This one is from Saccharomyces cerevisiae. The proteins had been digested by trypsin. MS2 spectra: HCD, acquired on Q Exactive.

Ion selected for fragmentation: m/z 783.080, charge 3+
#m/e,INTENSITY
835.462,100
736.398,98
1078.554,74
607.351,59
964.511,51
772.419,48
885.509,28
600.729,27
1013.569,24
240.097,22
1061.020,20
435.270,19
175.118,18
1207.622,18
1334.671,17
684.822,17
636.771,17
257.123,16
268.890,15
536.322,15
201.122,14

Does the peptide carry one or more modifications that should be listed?
No reportable modification.

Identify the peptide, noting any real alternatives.
KVQSLESIQQQNEVEATFLR (secure, 99%)

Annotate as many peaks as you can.
y1 at 175.118 | internal SL at 201.122 | internal QQ at 257.123 | y3 at 435.270 | y4 at 536.322 | y5 at 607.351 | y6 at 736.398 | b7 at 772.419 | y7 at 835.462 | b8 at 885.509 | y8 at 964.511 | b9 at 1013.569 | y9 at 1078.554 | y11 at 1334.671

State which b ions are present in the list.
b7, b8 and b9.